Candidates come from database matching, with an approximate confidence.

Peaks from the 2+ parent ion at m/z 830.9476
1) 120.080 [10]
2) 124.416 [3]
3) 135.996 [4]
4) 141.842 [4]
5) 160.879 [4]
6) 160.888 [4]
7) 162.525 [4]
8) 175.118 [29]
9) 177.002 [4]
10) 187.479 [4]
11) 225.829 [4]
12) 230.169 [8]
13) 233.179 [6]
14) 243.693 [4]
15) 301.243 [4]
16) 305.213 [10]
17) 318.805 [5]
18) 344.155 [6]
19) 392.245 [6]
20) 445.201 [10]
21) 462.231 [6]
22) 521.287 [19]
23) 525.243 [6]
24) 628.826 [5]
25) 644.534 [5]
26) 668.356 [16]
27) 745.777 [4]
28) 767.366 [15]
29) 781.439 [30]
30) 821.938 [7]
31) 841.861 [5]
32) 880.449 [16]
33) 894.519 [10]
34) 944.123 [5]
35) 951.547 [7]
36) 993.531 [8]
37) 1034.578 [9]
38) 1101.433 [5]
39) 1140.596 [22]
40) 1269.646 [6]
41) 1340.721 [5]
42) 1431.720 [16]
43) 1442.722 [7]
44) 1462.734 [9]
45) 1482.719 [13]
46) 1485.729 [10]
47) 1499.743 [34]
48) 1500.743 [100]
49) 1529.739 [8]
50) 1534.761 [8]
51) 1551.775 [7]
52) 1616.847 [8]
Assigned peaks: 175.118: y1, 462.231: y4, 767.366: y7, 880.449: y8, 993.531: y9, 1140.596: y10, 1269.646: y11, 392.245: b1, 521.287: b2, 668.356: b3, 781.439: b4, 894.519: b5, 951.547: b6, 344.155: y3-NH3, 445.201: y4-NH3, 1034.578: b7-H2O, 821.938: parent-H2O++, 120.080: Imm-F, 305.213: tag ion
Matches:
1. [TMTpro]-SEFLLGTFTGER, confident
PTMs: a TMTpro tag on the N-terminus
Chemical formula: C69[13C]7H118N16[15N]2O23
Cleavages seen: 8 of 11
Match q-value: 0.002
From protein: Collagen alpha-6(VI) chain (Col6a6, Q8C6K9)
Position in protein: 1049-1060
Protein's organism: Mus musculus

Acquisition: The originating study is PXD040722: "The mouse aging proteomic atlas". Taxon: Mus musculus. Digestion: trypsin. MS/MS acquired on Orbitrap Fusion Lumos.